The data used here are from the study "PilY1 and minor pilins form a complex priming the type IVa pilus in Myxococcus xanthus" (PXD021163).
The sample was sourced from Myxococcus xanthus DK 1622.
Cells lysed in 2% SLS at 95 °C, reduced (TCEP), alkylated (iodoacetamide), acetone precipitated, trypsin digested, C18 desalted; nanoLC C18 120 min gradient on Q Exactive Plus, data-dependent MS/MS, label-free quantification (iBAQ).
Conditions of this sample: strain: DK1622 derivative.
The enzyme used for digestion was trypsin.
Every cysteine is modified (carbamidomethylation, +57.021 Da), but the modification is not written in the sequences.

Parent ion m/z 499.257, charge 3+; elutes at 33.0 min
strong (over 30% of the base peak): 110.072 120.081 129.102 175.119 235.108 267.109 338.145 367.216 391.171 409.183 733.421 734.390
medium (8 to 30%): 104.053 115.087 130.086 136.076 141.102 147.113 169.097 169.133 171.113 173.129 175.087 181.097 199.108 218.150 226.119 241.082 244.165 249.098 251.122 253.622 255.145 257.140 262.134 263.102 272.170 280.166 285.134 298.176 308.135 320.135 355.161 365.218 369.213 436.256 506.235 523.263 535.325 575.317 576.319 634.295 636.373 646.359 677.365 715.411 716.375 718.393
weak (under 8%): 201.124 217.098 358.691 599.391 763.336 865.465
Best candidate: EHAAPQEPTVAFAK (very high, 99%)
PTMs: none | Explained intensity: 64% | Bond coverage: 12 of 13 | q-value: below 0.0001 | Species: Myxococcus xanthus | Measured neutral mass: 1494.749 Da | Residues the ladder does not order: E1-H2
What each peak is:
* 110.07 = immonium H
* 120.08 = immonium F
* 129.10 = y1-18
* 130.09 = y1-17
* 141.10 = internal AP-28
* 147.11 = y1
* 169.10 = internal AP
* 171.11 = internal VA
* 181.10 = internal PT-18
* 199.11 = internal PT
* 201.12 = y2-17
* 218.15 = y2
* 226.12 = internal PQ
* 249.10 = b2-18
* 253.62 = b5^2
* 267.11 = b2
* 280.17 = internal PTV-18
* 298.18 = internal PTV
* 320.14 = b3-18
* 338.15 = b3
* 355.16 = internal PQE
* 365.22 = y3
* 367.22 = y7^2
* 369.21 = internal PTVA
* 391.17 = b4-18
* 409.18 = b4
* 436.26 = y4
* 506.24 = b5
* 535.33 = y5
* 634.30 = b6
* 636.37 = y6
* 715.41 = y7-18
* 733.42 = y7
* 763.34 = b7